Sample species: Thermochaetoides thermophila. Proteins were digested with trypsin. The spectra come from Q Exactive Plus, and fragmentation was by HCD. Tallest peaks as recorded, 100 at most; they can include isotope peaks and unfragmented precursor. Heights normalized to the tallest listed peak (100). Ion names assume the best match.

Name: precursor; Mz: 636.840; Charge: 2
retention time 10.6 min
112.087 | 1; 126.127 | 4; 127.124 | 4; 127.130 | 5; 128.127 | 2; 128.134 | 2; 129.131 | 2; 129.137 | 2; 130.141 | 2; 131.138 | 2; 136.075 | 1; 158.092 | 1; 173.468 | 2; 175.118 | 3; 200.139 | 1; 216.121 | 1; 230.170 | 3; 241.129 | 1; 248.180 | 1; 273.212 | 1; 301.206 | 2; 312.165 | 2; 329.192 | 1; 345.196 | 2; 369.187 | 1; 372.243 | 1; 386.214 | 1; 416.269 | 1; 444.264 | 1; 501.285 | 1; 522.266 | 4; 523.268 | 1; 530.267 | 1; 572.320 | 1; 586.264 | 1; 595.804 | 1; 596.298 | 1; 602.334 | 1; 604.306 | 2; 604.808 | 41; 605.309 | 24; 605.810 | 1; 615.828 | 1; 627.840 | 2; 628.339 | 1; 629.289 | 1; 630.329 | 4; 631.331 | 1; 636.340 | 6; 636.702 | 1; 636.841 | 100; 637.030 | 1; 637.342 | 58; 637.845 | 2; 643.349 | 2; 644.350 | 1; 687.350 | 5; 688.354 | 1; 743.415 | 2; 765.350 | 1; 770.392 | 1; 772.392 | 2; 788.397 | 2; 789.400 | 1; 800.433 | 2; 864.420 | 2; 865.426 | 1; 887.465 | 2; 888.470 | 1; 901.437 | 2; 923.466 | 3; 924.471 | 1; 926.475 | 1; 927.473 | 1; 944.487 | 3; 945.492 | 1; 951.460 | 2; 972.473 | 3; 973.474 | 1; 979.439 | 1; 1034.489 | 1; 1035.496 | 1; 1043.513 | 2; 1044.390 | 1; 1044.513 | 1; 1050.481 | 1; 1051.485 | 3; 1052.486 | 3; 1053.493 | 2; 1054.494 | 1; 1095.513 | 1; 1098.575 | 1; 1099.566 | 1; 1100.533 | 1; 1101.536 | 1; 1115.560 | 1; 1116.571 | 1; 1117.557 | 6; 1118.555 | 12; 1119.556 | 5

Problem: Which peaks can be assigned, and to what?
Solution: 636.841 -> precursor^2, 637.342 -> precursor^2 iso1, 127.130 -> reporter, 127.124 -> reporter, 126.127 -> reporter, 630.329 -> b4, 230.170 -> cleaved tag, 972.473 -> y10, 944.487 -> b8, 175.118 -> y1, 128.134 -> reporter, 643.349 -> y7, 128.127 -> reporter, 627.840 -> precursor-18^2, 129.137 -> reporter, 887.465 -> b7, 129.131 -> reporter, 312.165 -> y3-17, 637.845 -> precursor^2 iso2, 131.138 -> reporter, 800.433 -> b6, 743.415 -> b5, 130.141 -> reporter, 901.437 -> y9, 772.392 -> y8, 301.206 -> b1, 501.285 -> b3, 628.339 -> precursor-18^2 iso1, 973.474 -> y10 iso1, 273.212 -> a1, 369.187 -> y4-17, 945.492 -> b8 iso1, 372.243 -> b2, 530.267 -> y6, 631.331 -> b4 iso1, 158.092 -> y1-17, 644.350 -> y7 iso1, 329.192 -> y3, 888.470 -> b7 iso1, 926.475 -> b8-18, 602.334 -> a4, 927.473 -> b8-18 iso1, 112.087 -> imm(R-17), 386.214 -> y4

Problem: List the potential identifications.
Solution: (+229.16)-AAEEIGSGPGR - confident
Probable second peptide in the scan: (+229.16)-DVQDTYM(+15.99)R, charge 2, m/z 636.81; its peaks: 444.264 -> b2, 572.320 -> b3, 586.264 -> y4, 687.350 -> b4, 788.397 -> b5, 951.460 -> b6